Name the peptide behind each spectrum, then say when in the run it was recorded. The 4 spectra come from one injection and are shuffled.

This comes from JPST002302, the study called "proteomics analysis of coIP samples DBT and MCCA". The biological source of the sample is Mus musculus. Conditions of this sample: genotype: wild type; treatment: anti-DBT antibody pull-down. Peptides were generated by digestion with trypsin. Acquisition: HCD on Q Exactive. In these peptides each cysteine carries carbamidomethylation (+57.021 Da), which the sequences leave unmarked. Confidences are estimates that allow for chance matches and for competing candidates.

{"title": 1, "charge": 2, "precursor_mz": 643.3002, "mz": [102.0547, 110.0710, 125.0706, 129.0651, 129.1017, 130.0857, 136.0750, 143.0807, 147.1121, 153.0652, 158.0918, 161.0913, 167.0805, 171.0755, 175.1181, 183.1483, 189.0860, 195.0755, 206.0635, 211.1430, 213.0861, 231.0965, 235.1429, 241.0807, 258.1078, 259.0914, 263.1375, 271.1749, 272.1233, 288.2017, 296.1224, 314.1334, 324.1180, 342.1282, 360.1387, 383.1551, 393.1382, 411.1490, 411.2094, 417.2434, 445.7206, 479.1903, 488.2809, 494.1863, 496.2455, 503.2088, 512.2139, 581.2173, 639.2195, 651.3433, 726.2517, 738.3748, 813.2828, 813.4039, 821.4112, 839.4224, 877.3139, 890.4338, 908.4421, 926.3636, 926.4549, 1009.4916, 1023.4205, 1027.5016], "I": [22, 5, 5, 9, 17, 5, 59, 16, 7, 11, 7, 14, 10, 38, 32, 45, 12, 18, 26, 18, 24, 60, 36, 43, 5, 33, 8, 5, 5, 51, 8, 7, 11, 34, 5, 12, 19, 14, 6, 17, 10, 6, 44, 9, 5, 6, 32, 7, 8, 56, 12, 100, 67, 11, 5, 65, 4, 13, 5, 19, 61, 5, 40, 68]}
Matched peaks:
y1 175.1181
y2 288.2017
y3 417.2434
y4 488.2809
y5 651.3433
y6 738.3748
y7 839.4224
y8 926.4549
y9 1027.5016
b2 259.0914
b3 360.1387
y1-NH3 158.0918
y2-NH3 271.1749
y7-H2O 821.4112
y7-H2O^2 411.2094
y8-H2O 908.4421
y9-H2O 1009.4916
b2-H2O 241.0807
b3-H2O 342.1282
a1 102.0547
a2 231.0965
int TS-CO 161.0913
int TS-H2O 171.0755
int TS 189.0860
Imm-Y 136.0750
Peptide matches:
  EETSTSYAELR (0.99)
tR = 14.0 min

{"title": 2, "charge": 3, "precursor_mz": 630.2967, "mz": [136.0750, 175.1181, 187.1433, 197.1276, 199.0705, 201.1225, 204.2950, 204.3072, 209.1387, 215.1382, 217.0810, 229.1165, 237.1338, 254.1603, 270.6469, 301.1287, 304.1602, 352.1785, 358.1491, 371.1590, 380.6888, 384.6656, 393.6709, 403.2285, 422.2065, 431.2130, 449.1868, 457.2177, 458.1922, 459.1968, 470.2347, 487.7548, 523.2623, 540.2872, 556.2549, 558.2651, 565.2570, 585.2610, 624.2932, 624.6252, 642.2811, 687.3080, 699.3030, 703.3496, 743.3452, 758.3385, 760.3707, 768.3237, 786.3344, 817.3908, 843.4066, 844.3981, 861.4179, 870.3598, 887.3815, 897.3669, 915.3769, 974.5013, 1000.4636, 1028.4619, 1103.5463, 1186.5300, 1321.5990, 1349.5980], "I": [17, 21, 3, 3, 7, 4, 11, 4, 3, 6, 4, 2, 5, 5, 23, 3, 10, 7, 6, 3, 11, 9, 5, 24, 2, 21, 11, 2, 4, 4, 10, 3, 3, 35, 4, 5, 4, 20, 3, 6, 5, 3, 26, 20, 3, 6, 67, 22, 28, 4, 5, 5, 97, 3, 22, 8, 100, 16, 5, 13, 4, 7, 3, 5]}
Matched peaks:
y1 175.1181
y2 304.1602
y3 403.2285
y4 540.2872
y4^2 270.6469
y5 703.3496
y5^2 352.1785
y6 760.3707
y6^2 380.6888
y7 861.4179
y7^2 431.2130
y8 974.5013
y8^2 487.7548
y9 1103.5463
b2 254.1603
b4 470.2347
b5 585.2610
b6 642.2811
b7 699.3030
b8 786.3344
b8^2 393.6709
b9 915.3769
b9^2 458.1922
b10 1028.4619
b11^2 565.2570
b12 1186.5300
b13 1349.5980
y4-NH3 523.2623
y6-NH3 743.3452
y7-H2O 843.4066
y7-NH3 844.3981
y7-H2O^2 422.2065
b2-NH3 237.1338
b8-H2O 768.3237
b8-H2O^2 384.6656
b9-H2O 897.3669
b9-H2O^2 449.1868
b11-H2O^2 556.2549
a8 758.3385
a9 887.3815
a10 1000.4636
a13 1321.5990
precursor-NH3^3 624.6252
int IT-CO 187.1433
int IT-H2O 197.1276
int TD-H2O 199.0705
int VE-CO 201.1225
int IT 215.1382
int TD 217.0810
int VE 229.1165
int YH 301.1287
int GYH 358.1491
int GYHV 457.2177
int TGYH 459.1968
Imm-Y 136.0750
Peptide matches:
  RPTDDGGSEITGYHVER (0.99)
tR = 12.4 min

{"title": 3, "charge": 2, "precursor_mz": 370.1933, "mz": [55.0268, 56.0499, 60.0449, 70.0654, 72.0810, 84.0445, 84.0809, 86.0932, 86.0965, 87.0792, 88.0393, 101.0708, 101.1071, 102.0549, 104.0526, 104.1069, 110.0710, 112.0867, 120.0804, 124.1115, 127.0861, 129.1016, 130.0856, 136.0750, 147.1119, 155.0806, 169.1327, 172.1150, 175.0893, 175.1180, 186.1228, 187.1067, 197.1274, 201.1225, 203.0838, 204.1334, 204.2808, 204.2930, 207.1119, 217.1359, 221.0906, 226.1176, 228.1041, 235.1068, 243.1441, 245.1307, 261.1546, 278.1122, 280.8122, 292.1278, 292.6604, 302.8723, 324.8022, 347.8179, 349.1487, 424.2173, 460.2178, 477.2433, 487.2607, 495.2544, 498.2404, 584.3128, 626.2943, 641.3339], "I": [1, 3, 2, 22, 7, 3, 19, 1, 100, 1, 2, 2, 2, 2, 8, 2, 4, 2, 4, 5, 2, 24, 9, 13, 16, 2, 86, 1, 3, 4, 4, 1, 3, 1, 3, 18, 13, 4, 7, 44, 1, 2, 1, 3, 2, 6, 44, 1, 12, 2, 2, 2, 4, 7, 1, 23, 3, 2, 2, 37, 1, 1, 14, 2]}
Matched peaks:
y1 147.1119
y2 204.1334
y3 261.1546
y4 424.2173
y5 495.2544
y6 626.2943
b2 245.1307
y1-H2O 129.1016
y1-NH3 130.0856
y2-H2O 186.1228
y2-NH3 187.1067
y3-H2O 243.1441
a2 217.1359
int MA-CO 175.0893
int MA 203.0838
int AY-CO 207.1119
int YG 221.0906
int AY 235.1068
int YGG 278.1122
int AYG 292.1278
int AYGG 349.1487
Imm-K-NH3 84.0809
Imm-L/I 86.0965
Imm-K 101.1071
Imm-M 104.0526
Imm-Y 136.0750
Peptide matches:
  LMAYGGK (0.99)
tR = 10.7 min

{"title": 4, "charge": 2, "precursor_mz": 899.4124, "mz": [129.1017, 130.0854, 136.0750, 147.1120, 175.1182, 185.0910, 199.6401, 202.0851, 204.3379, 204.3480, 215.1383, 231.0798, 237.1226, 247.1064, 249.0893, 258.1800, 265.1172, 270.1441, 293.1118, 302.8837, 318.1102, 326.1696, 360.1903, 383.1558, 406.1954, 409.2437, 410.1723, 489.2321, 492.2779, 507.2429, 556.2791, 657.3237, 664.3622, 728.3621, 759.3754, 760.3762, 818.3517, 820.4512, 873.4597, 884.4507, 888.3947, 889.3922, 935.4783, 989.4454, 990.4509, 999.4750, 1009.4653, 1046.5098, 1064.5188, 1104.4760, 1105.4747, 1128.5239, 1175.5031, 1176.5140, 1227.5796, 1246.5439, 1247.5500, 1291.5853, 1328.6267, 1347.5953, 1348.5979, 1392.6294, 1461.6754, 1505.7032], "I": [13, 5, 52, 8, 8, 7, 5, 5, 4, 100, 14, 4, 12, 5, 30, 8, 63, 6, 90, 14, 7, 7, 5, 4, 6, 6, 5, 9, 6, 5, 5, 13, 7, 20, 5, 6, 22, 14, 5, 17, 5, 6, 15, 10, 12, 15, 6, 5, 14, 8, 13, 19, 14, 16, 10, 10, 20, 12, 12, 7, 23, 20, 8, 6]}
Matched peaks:
y1 147.1120
y3 409.2437
y4 556.2791
y5 657.3237
y6 728.3621
y8 884.4507
y9 999.4750
y10 1128.5239
y11 1291.5853
y12 1392.6294
y13 1505.7032
b2 293.1118
b3 406.1954
b4 507.2429
y1-H2O 129.1017
y1-NH3 130.0854
y4-CH4SO 492.2779
y6-CH4SO 664.3622
y8-CH4SO 820.4512
y9-CH4SO 935.4783
y10-CH4SO 1064.5188
y11-CH4SO 1227.5796
y12-CH4SO 1328.6267
b4-H2O 489.2321
a2 265.1172
int IT 215.1383
int TM(ox)-H2O 231.0798
int TM(ox) 249.0893
int M(ox)YV 410.1723
Imm-Y 136.0750
Peptide matches:
  YEITYEDGVATM(ox)YVK (0.99)
tR = 23.5 min